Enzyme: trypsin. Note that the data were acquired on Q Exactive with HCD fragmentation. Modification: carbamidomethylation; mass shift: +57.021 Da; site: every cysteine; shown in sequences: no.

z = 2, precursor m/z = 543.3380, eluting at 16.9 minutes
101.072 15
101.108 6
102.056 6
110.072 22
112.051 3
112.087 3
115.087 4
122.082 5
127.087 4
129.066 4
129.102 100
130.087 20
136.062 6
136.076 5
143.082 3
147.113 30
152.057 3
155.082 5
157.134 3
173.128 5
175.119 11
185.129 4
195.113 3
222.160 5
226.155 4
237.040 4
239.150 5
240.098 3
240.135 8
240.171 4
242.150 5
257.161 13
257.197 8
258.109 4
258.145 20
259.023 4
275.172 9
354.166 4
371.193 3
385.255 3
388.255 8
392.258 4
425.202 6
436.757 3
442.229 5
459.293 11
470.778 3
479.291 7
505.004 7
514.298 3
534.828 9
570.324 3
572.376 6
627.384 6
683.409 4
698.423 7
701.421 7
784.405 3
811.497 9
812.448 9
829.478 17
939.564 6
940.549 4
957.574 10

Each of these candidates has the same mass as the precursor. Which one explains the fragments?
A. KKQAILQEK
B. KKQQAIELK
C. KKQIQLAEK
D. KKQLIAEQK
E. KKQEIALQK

The answer is E. Ion matches (b and y): 8 for A, 9 for B, 8 for C, 10 for D and 16 for E.

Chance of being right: 99%
Labelled peaks: 147.113 y(1), 275.172 y(2), 388.255 y(3), 459.293 y(4), 572.376 y(5), 701.421 y(6), 829.478 y(7), 957.574 y(8), 479.291 y(8)^2, 257.197 b(2), 385.255 b(3), 514.298 b(4), 627.384 b(5), 698.423 b(6), 811.497 b(7), 939.564 b(8), 129.102 y(1)-18, 130.087 y(1)-17, 257.161 y(2)-18, 258.145 y(2)-17, 683.409 y(6)-18, 812.448 y(7)-17, 940.549 y(8)-17, 470.778 y(8)-17^2, 240.171 b(2)-17, 101.108 a(1), 534.828 prec-17^2, 157.134 internal-IA-28, 185.129 internal-IA, 240.098 internal-QE-18, 242.150 internal-LQ, 258.109 internal-QE, 371.193 internal-QEI, 442.229 internal-QEIA, 101.072 Q immonium, 102.056 E immonium